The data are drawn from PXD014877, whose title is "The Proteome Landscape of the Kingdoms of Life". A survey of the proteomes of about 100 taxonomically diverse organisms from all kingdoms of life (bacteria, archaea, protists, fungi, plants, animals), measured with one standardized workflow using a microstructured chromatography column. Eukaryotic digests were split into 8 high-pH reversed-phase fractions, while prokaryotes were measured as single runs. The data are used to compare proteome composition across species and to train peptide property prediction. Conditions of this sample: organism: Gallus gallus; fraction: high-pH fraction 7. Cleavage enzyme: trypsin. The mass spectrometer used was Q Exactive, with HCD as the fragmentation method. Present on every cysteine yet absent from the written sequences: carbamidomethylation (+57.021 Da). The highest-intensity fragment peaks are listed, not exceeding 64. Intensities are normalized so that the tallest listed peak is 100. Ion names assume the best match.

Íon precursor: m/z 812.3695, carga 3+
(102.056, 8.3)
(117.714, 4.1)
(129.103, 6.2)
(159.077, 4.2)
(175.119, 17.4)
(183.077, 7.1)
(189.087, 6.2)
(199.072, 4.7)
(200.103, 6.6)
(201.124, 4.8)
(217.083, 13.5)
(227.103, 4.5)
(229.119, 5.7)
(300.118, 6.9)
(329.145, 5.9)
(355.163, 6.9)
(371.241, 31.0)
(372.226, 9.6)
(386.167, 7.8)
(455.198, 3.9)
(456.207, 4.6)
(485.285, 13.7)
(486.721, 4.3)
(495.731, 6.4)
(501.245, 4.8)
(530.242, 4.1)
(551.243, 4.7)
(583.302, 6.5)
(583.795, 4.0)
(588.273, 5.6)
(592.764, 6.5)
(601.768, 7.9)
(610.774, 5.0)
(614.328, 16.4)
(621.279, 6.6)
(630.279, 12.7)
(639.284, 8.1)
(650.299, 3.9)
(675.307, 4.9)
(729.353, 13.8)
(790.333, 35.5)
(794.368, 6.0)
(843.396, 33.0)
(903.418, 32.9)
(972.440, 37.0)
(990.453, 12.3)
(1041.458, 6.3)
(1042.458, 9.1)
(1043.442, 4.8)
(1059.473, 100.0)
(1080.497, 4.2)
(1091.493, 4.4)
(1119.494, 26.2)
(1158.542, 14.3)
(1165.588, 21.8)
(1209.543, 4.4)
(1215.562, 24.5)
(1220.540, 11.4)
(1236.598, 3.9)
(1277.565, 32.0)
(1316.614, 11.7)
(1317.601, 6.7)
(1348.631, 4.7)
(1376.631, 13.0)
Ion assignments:
102.056 imm. E
159.077 int TG
175.119 y(1)
189.087 int SE-CO
199.072 int SE-H2O
201.124 int IS
217.083 int SE
229.119 int DI
371.241 y(3)
485.285 y(4)
486.721 y(8)++
495.731 b(9)++
501.245 b(4)
530.242 y(9)++
551.243 b(10)-H2O++
588.273 b(5)
601.768 b(11)-H2O++
610.774 b(11)++
614.328 y(5)
630.279 b(12)-H2O++
639.284 b(12)++
650.299 y(12)-NH3++
675.307 b(6)
729.353 y(6)
790.333 b(7)
843.396 y(7)
903.418 b(8)
972.440 y(8)
990.453 b(9)
1041.458 y(9)-H2O
1059.473 y(9)
1091.493 a(10)
1119.494 b(10)
1158.542 y(10)
1215.562 y(11)
1220.540 b(11)
1277.565 b(12)
1316.614 y(12)
1348.631 a(13)
1376.631 b(13)
Best hit: SREQSSDISETGVSENDENPVR
Match confidence: 0.99
Mods: none | Molecular formula: C95H155N31O44 | Precursor mass error: +0.9 ppm | Bonds covered: 17 of 21 | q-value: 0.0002 | Protein match: Sister chromatid cohesion protein PDS5 homolog A (PDS5A, Q5F3V3) | Stretches of unproven order: S1-Q4, P20-V21